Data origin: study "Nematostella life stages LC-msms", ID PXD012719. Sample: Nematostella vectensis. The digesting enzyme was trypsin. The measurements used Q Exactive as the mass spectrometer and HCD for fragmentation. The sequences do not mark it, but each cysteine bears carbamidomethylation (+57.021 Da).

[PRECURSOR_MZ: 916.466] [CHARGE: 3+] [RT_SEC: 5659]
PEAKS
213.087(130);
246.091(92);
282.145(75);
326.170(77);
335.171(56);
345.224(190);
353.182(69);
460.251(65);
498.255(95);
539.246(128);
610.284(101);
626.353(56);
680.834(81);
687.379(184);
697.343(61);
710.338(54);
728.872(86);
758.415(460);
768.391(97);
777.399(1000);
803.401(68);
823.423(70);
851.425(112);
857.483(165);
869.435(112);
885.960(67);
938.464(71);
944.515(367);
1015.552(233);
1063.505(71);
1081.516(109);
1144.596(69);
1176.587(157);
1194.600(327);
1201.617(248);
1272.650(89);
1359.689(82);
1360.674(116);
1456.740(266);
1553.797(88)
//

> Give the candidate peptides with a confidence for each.
ENKPGETLPDLPPSAGEASVANLDAVR (confidence 0.99)

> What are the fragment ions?
777.399 (y16++); 758.415 (y7); 944.515 (y9); 1194.600 (b11); 1456.740 (y15); 1201.617 (y12); 1015.552 (y10); 345.224 (y3); 687.379 (y6); 857.483 (y8); 1176.587 (b11-H2O); 213.087 (internal-PD); 539.246 (internal-PPSAGE); 869.435 (b8); 851.425 (b8-H2O); 1081.516 (b10); 768.391 (y16-H2O++); 498.255 (internal-PGETL); 1272.650 (y13); 1553.797 (y16); 728.872 (y15++); 1359.689 (y14); 326.170 (internal-LPD); 282.145 (internal-PPS); 1063.505 (b10-H2O); 353.182 (internal-PPSA); 1144.596 (y11); 460.251 (y4)

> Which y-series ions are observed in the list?
y3, y4, y6, y7, y8, y9, y10, y11, y12, y13, y14, y15 and y16.

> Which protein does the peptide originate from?
succinate dehydrogenase (NEMVEDRAFT_v1g113343, A7SCJ3), residues 455 to 481.

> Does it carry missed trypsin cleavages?
It has none.